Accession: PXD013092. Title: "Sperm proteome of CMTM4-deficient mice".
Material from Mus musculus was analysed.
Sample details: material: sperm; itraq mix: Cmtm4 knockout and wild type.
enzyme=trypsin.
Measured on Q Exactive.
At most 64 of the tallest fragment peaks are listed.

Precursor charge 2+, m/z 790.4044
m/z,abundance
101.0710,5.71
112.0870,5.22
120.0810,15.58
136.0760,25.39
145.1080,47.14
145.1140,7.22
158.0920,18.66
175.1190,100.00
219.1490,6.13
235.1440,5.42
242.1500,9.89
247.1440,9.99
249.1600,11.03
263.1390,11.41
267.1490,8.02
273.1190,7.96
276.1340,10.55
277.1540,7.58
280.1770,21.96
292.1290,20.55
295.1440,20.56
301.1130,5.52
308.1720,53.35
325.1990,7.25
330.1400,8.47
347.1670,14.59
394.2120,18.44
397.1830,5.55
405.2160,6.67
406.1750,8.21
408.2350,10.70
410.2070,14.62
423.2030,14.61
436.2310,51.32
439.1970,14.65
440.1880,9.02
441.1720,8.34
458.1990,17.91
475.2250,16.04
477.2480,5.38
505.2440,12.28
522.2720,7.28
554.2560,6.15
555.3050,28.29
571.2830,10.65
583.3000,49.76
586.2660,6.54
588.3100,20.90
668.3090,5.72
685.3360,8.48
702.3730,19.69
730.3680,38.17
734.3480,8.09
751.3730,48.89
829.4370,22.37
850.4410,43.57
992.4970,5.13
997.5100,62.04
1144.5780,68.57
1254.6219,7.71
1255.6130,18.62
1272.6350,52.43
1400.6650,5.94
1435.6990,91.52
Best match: [iTRAQ4plex]-YQFFVYLQGDR (confidence 99%)
Modified residues: an iTRAQ 4-plex tag on the N-terminus | Formula: C73[13C]3H106N17[15N]O19 | Calculated monoisotopic mass: 1578.7953 Da | Precursor error: -0.6 ppm | Intensity explained: 83% | Cleavages seen: 9 of 10 | From protein: Phosphatidylethanolamine-binding protein 4 (Pebp4, Q9D9G2) | Residues the ladder does not order: G9-D10
Annotation:
101.0710: imm Q
112.0870: imm R-17
120.0810: imm F
136.0760: imm Y
145.1080: whole tag
158.0920: y1-17
175.1190: y1
219.1490: int FV-28
235.1440: int VY-28
242.1500: int LQ
247.1440: int FV
249.1600: int YL-28
263.1390: int VY
267.1490: int FF-28
273.1190: y2-17
276.1340: int QF
277.1540: int YL
280.1770: a1
295.1440: int FF
301.1130: int QGD
308.1720: b1
330.1400: y3-17
347.1670: y3
394.2120: int FFV
405.2160: int YLQ
408.2350: a2
410.2070: int FVY
423.2030: int QFF
436.2310: b2
458.1990: y4-17
475.2250: y4
522.2720: int QFFV
555.3050: a3
571.2830: y5-17
583.3000: b3
588.3100: y5
702.3730: a4
730.3680: b4
734.3480: y6-17
751.3730: y6
829.4370: b5
850.4410: y7
992.4970: b6
997.5100: y8
1144.5780: y9
1254.6219: y10-18
1255.6130: y10-17
1272.6350: y10